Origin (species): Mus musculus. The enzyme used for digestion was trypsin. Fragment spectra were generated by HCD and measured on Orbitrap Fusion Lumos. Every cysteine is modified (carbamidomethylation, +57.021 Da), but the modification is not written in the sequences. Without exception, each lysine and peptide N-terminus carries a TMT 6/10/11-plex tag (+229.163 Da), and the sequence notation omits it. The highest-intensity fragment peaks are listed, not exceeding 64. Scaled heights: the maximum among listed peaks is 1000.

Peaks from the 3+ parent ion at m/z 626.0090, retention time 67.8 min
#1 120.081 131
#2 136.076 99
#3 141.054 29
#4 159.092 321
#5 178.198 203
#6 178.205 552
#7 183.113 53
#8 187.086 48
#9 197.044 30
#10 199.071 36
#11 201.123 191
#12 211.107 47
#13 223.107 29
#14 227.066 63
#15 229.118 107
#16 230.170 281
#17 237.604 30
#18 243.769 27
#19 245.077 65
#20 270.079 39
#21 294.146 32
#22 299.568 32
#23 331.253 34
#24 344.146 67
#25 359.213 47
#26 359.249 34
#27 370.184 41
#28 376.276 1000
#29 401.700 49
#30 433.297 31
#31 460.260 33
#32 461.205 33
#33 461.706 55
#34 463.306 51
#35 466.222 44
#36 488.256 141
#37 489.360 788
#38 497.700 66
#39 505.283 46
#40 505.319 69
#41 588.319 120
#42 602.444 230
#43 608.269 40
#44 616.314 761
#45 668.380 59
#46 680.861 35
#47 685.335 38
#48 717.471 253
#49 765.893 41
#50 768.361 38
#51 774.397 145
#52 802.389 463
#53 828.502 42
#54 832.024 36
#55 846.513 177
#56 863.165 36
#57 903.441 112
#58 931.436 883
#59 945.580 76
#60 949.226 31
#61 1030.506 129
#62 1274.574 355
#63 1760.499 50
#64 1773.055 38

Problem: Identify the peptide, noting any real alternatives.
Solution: EEQWEVEDLIK
Confidence: confident

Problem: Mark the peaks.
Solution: 159.092 = immonium W, 201.123 = EV-CO internal, 211.107 = EV-H2O internal, 227.066 = ED-H2O internal, 229.118 = EV internal, 230.170 = whole tag, 245.077 = ED internal, 344.146 = VED internal, 359.213 = b1+, 359.249 = y1-NH3+, 376.276 = y1+, 460.260 = a2+, 488.256 = b2+, 489.360 = y2+, 588.319 = a3+, 602.444 = y3+, 616.314 = b3+, 717.471 = y4+, 774.397 = a4+, 802.389 = b4+, 828.502 = y5-H2O+, 846.513 = y5+, 903.441 = a5+, 931.436 = b5+, 945.580 = y6+, 1030.506 = b6+, 1274.574 = b8+

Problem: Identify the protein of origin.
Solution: ER degradation-enhancing alpha-mannosidase-like protein 2 (Edem2, Q8BJT9), residues 493 to 503.

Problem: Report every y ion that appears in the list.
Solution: y1, y2, y3, y4, y5 and y6.